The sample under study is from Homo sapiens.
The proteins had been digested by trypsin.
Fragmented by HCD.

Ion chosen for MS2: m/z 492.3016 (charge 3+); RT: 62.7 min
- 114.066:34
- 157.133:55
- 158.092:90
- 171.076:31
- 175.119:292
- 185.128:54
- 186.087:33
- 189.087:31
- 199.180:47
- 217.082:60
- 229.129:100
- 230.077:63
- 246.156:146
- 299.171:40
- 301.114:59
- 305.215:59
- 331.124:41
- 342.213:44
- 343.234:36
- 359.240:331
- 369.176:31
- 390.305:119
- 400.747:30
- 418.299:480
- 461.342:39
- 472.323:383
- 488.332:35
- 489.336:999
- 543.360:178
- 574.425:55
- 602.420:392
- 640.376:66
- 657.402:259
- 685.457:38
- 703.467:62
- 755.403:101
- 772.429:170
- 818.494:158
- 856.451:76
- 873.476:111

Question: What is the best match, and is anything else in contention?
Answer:
1. [TMTpro]-IALTDNALIAR	confident, 99%

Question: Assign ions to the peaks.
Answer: AL-CO internal 157.133 | y1-NH3 158.092 | y1 175.119 | AL internal 185.128 | NA internal 186.087 | TD-CO internal 189.087 | TD internal 217.082 | y2-NH3 229.129 | DN internal 230.077 | y2 246.156 | NAL internal 299.171 | DNA internal 301.114 | whole tag 305.215 | TDN internal 331.124 | y3-NH3 342.213 | y3 359.240 | a1 390.305 | b1 418.299 | a2 461.342 | y4 472.323 | b2 489.336 | y5 543.360 | a3 574.425 | b3 602.420 | y6-NH3 640.376 | y6 657.402 | b4-H2O 685.457 | b4 703.467 | y7-NH3 755.403 | y7 772.429 | b5 818.494 | y8-NH3 856.451 | y8 873.476

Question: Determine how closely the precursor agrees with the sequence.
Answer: theoretical_mz=492.3019; error=-0.7 ppm.

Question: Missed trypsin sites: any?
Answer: Zero.